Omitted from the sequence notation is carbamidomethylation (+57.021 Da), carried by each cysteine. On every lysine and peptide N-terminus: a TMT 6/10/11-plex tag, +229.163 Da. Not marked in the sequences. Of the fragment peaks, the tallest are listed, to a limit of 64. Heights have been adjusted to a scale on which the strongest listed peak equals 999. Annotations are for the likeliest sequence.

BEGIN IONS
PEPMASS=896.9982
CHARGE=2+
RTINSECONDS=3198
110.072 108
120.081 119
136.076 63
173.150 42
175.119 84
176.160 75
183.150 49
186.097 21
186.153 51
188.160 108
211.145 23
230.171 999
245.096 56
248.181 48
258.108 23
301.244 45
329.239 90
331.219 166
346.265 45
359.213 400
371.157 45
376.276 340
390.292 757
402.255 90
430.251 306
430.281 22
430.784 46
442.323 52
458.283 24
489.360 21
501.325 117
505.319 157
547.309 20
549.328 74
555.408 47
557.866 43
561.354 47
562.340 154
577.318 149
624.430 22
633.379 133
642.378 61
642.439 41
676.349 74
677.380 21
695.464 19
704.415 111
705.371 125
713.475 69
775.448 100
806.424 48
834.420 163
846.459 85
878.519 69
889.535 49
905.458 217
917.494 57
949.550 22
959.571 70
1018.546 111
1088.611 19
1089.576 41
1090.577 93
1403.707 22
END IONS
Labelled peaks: nothing assigned
Assignment: no confident match
Measured neutral mass: 1791.982 Da

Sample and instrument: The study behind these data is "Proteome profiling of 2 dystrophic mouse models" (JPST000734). The sample originates from Mus musculus. Experimental condition: strain: C57BL/6 background; material: tibialis anterior muscle; health: mixed: healthy and Duchenne muscular dystrophy models; time: 16 weeks of age; multiplexed genotypes: wild type, mdx, mdx52 (3 mice each); fraction: IEF fraction 53. For digestion, trypsin was used. Run on Q Exactive, fragmented with HCD.